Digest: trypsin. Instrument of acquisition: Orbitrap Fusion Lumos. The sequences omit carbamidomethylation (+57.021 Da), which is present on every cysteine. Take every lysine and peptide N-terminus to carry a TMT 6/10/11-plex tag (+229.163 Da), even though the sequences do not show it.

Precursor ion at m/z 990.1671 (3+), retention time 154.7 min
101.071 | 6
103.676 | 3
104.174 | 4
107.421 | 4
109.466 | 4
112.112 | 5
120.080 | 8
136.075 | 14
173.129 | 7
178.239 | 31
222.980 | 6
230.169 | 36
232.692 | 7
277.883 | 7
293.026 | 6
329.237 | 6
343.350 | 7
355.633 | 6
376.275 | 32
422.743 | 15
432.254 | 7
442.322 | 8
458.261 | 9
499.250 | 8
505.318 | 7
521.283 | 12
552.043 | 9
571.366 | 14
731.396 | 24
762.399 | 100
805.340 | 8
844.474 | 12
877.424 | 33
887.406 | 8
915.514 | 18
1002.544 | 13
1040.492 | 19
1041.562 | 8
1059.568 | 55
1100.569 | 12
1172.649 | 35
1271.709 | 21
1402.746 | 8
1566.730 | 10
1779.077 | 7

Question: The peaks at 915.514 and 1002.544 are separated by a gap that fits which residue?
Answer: Taking the difference yields 87.030, in agreement with serine (S), residue mass 87.032.

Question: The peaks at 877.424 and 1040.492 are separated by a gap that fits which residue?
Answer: Gap of 163.068 observed, consistent with residue mass 163.063 for tyrosine (Y).

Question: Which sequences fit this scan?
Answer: VLECLASGIVMPDGSGIYDPCEK (prob. 99%)

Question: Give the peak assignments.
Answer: 762.399 is y4+, 1059.568 is b8+, 230.169 is whole tag, 1172.649 is b9+, 877.424 is y5+, 376.275 is y1+, 731.396 is b4+, 1271.709 is b10+, 1040.492 is y6+, 915.514 is b6+, 571.366 is b3+, 136.075 is Y immonium, 1002.544 is b7+, 844.474 is b5+, 1566.730 is y12+, 1041.562 is b8-H2O+, 442.322 is b2+, 1402.746 is b11+, 505.318 is y2+, 329.237 is b1+

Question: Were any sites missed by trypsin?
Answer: Count: 0.

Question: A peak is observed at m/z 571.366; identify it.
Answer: The signal at m/z 571.366 is annotated b3+: the first 3 residues (VLE), charge 1+.

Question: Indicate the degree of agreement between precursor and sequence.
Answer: The theoretical value, m/z 990.1672, yields a relative error of -0.1 ppm.